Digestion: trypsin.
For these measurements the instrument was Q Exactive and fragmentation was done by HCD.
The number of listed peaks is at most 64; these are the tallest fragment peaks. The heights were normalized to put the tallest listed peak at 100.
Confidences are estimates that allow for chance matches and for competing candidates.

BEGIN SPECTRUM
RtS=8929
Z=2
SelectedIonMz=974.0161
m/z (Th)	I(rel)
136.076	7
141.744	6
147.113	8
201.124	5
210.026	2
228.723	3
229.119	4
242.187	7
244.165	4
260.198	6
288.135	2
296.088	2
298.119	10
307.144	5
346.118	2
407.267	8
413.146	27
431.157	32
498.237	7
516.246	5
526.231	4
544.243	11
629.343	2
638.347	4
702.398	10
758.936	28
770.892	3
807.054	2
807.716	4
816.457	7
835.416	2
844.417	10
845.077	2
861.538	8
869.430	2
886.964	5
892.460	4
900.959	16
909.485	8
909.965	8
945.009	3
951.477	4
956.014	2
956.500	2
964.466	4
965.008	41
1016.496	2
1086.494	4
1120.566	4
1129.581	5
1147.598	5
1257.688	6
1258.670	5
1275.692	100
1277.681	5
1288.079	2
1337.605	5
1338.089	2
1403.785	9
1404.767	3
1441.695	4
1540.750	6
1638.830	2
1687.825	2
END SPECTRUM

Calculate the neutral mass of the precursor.
1946.018 Da, found by subtracting 1.00728 from the m/z and multiplying the difference by 2.

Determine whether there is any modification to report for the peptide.
No reportable modification.

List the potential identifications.
EWDLKPMADRAQVFLK (high)

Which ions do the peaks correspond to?
147.113: y(1)+
260.198: y(2)+
407.267: y(3)+
861.538: y(7)+
1275.692: y(11)+
638.347: y(11)++
1403.785: y(12)+
702.398: y(12)++
758.936: y(13)++
816.457: y(14)++
909.485: y(15)++
431.157: b(3)+
544.243: b(4)+
1086.494: b(9)+
1441.695: b(12)+
1540.750: b(13)+
770.892: b(13)++
1687.825: b(14)+
844.417: b(14)++
900.959: b(15)++
242.187: y(2)-H2O+
1257.688: y(11)-H2O+
1258.670: y(11)-NH3+
629.343: y(11)-H2O++
298.119: b(2)-H2O+
413.146: b(3)-H2O+
526.231: b(4)-H2O+
835.416: b(14)-H2O++
892.460: b(15)-NH3++
288.135: a(2)+
516.246: a(4)+
965.008: precursor-H2O++
201.124: internal DL-CO
229.119: internal DL

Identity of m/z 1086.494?
m/z 1086.494 is identified as b(9)+, representing the first 9 residues (EWDLKPMAD), charge 1+.

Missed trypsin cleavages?
1; cleavage was missed after R10.

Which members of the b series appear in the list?
b3, b4, b9, b12, b13, b14 and b15.